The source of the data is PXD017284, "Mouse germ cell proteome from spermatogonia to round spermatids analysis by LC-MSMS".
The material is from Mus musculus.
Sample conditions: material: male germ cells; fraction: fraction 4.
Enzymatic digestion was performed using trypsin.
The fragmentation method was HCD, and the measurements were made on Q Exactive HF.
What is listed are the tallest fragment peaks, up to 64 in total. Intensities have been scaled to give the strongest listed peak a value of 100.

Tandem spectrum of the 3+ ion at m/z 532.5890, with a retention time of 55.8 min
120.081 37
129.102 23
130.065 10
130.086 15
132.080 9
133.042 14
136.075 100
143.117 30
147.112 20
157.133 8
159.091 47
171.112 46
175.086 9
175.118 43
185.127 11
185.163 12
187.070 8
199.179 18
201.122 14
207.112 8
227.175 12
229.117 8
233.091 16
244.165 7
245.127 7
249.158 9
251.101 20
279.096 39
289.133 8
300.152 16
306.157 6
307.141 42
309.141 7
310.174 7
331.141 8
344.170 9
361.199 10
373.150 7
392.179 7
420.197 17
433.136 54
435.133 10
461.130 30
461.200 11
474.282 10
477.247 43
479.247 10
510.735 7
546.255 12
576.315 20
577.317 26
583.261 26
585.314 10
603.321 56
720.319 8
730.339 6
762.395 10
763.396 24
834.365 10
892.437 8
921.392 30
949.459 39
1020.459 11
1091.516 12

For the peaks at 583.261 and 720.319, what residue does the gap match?
The observed gap, 137.058, agrees with the residue mass of histidine (H), 137.059.

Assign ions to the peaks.
175.118,y1 +R
306.157,y2 +M
420.197,y4 +GG
583.261,y5 +Y
720.319,y6 +H
834.365,y7 +N
921.392,y8 +S
461.200,y8^2+
1020.459,y9 +V
510.735,y9^2+
546.255,y10^2+ +A
279.096,b2 +YD
392.179,b3 +L
762.395,b7
289.133,y2-NH3
251.101,a2
136.075,imm. Y

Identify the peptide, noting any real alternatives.
YDLIAVSNHYGGMR
Estimated confidence: 99%
Alternatives: none

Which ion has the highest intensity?
The peak at m/z 136.075 belongs to imm. Y, i.e. the immonium ion of tyrosine.